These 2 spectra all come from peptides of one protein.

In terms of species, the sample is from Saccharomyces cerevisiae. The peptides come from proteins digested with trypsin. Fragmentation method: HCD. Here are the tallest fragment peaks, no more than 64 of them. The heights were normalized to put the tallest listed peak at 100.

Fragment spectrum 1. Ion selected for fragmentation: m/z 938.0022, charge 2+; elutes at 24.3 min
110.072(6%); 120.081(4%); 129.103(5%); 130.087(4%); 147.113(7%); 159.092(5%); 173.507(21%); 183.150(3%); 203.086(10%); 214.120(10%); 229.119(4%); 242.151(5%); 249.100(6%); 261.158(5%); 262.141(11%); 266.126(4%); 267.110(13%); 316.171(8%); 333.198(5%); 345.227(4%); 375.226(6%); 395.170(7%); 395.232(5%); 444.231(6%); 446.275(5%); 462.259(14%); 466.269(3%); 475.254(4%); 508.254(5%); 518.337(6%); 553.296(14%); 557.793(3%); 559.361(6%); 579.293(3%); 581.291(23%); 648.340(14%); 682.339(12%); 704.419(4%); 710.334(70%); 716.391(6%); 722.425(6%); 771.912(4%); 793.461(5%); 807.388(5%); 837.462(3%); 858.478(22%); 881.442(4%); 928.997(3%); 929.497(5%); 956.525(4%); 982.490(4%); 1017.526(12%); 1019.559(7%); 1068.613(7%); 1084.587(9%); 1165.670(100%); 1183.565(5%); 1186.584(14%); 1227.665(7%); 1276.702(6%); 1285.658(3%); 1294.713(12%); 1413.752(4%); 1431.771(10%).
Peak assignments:
147.113  y(1) +K
262.141  y(2) +D
375.226  y(3) +L
462.259  y(4) +S
648.340  y(5) +W
858.478  y(7) +PI
1068.613  y(9) +PL
1165.670  y(10) +P
1294.713  y(11) +E
1431.771  y(12) +H
716.391  y(12) 2+
203.086  b(2) +MA
316.171  b(3) +L
444.231  b(4) +Q
581.291  b(5) +H
710.334  b(6) +E
807.388  b(7) +P
1017.526  b(9) +PL
557.793  b(10) 2+ +P
1227.665  b(11) +I
1413.752  b(12) +W
129.103  y(1)-H2O
130.087  y(1)-NH3
1276.702  y(11)-H2O
771.912  y(13)-NH3 2+
553.296  a(5)
682.339  a(6)
928.997  precursor-H2O 2+
929.497  precursor-NH3 2+
229.119  internal LD
242.151  internal LQ
249.100  internal HE-H2O
266.126  internal QH
267.110  internal HE
395.170  internal QHE
508.254  internal LQHE
518.337  internal PPLPI
704.419  internal PPLPIW
110.072  imm H
159.092  imm W
Top hit: MALQHEPPLPIWSLDK [0.99]

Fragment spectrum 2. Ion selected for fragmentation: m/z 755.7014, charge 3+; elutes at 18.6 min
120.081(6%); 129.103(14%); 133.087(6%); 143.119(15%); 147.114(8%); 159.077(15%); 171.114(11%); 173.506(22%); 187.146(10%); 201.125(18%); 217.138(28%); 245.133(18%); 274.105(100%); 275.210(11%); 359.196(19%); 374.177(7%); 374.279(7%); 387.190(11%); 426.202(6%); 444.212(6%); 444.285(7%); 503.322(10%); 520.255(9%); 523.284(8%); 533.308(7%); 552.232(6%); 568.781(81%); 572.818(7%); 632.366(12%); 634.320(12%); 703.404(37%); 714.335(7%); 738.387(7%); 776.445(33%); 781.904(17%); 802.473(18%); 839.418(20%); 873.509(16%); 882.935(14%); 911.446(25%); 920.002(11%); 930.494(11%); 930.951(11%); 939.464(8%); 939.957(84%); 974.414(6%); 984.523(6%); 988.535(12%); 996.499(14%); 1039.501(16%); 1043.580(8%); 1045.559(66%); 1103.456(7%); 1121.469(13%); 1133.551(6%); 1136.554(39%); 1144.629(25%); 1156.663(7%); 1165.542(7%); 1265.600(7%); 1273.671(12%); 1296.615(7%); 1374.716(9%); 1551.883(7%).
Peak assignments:
147.114  y(1) +K
275.210  y(2) +K
374.279  y(3) +V
503.322  y(4) +E
632.366  y(5) +E
703.404  y(6) +A
802.473  y(7) +V
873.509  y(8) +A
988.535  y(9) +D
1045.559  y(10) +G
523.284  y(10) 2+
1144.629  y(11) +V
572.818  y(11) 2+
1273.671  y(12) +E
1374.716  y(13) +T
738.387  y(14) 2+ +T
781.904  y(15) 2+ +S
839.418  y(16) 2+ +N(deam)
882.935  y(17) 2+ +S
911.446  y(18) 2+ +G
939.957  y(19) 2+ +G
996.499  y(20) 2+ +L
159.077  b(2) +TG
274.105  b(3) +D
387.190  b(4) +L
444.212  b(5) +G
1121.469  b(12)
129.103  y(1)-H2O
930.951  y(19)-H2O 2+
426.202  b(5)-H2O
974.414  b(11)-H2O
1103.456  b(12)-H2O
359.196  a(4)
143.119  internal LG-CO
171.114  internal LG
Top hit: TGDLGGSN(deam)STTEVGDAVAEEVKK [0.99]

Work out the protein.
3-isopropylmalate dehydrogenase (LEU2, P04173).

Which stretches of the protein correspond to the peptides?
MALQHEPPLPIWSLDK (177-192), TGDLGGSNSTTEVGDAVAEEVKK (339-361).

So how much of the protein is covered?
A total of 39 of 364 residues (11%).